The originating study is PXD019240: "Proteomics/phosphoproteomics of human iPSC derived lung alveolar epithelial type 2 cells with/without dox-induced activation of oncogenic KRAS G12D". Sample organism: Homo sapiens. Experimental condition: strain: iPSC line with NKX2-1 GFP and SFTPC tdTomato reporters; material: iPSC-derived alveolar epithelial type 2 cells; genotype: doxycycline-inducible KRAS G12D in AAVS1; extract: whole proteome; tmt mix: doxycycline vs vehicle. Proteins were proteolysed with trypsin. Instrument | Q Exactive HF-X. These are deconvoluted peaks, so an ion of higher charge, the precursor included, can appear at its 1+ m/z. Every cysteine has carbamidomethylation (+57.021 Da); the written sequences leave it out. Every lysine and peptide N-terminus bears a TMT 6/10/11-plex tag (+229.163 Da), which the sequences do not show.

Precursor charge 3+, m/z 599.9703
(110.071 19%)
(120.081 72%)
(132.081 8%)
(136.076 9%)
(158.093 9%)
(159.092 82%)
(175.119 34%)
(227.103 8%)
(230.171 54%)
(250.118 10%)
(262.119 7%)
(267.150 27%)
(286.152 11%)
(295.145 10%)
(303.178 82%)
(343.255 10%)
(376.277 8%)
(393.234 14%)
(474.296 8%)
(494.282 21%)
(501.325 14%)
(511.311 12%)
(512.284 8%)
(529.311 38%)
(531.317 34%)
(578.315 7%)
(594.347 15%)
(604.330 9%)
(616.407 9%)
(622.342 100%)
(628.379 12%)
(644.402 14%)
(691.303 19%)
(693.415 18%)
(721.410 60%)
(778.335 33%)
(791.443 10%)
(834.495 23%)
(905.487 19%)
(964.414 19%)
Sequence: YTQVLWSGSEDQR - high
Modified residues: only the fixed ones; Calculated monoisotopic mass: 1796.8896 Da; Precursor error: -0.3 ppm; Matched intensity: 63%; Bond coverage: 9 of 12; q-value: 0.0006; Measured neutral mass: 1796.889 Da; Stretches of unproven order: G8-D11
Identified fragments:
175.119  y1
303.178  y2
691.303  y6
778.335  y7
964.414  y8
393.234  b1
494.282  b2
622.342  b3
721.410  b4
834.495  b5
158.093  y1-NH3
286.152  y2-NH3
604.330  b3-H2O
594.347  a3
693.415  a4
136.076  immonium Y
159.092  immonium W
230.171  tag ion